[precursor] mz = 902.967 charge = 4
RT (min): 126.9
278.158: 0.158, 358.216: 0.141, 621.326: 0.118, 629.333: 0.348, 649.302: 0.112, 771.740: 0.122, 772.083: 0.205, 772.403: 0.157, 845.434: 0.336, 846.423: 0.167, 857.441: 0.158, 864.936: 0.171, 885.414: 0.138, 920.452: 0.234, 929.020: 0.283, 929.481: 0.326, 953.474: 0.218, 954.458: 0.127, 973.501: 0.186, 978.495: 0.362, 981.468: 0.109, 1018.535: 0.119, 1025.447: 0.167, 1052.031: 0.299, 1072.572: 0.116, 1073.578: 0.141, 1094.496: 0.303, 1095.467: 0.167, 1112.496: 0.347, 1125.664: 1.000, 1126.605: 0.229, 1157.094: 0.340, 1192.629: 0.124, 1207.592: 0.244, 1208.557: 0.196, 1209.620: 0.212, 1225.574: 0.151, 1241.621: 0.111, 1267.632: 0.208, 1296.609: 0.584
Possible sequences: {"SDLFFHDYSIAPLFVQENYIHVKPVAAGGDMK": 0.90}
Modifications: none; Monoisotopic mass: 3607.7810 Da; Matched intensity: 43%; Bonds covered: 12 of 31; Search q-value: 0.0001; Measured neutral mass: 3607.839 Da
Fragment ions:
278.158: 0.158 = y2, 358.216: 0.141 = ?, 621.326: 0.118 = ?, 629.333: 0.348 = ?, 649.302: 0.112 = y7, 771.740: 0.122 = y21+++, 772.083: 0.205 = ?, 772.403: 0.157 = ?, 845.434: 0.336 = y9, 846.423: 0.167 = b21+++, 857.441: 0.158 = ?, 864.936: 0.171 = y16++, 885.414: 0.138 = ?, 920.452: 0.234 = y17-NH3++, 929.020: 0.283 = ?, 929.481: 0.326 = ?, 953.474: 0.218 = ?, 954.458: 0.127 = ?, 973.501: 0.186 = y10, 978.495: 0.362 = y18++, 981.468: 0.109 = ?, 1018.535: 0.119 = ?, 1025.447: 0.167 = b8, 1052.031: 0.299 = y19++, 1072.572: 0.116 = y11, 1073.578: 0.141 = y11 isotope, 1094.496: 0.303 = ?, 1095.467: 0.167 = ?, 1112.496: 0.347 = ?, 1125.664: 1.000 = ?, 1126.605: 0.229 = ?, 1157.094: 0.340 = y21++, 1192.629: 0.124 = y22++, 1207.592: 0.244 = ?, 1208.557: 0.196 = ?, 1209.620: 0.212 = y12, 1225.574: 0.151 = b10, 1241.621: 0.111 = ?, 1267.632: 0.208 = ?, 1296.609: 0.584 = b11

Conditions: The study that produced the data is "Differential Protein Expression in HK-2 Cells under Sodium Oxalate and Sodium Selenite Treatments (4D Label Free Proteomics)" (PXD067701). Origin (species): Homo sapiens. Experimental condition: strain: HK-2; material: cells; treatment: sodium oxalate. Protease for the digest: trypsin. Fragmentation was carried out by HCD, with Q Exactive as the instrument.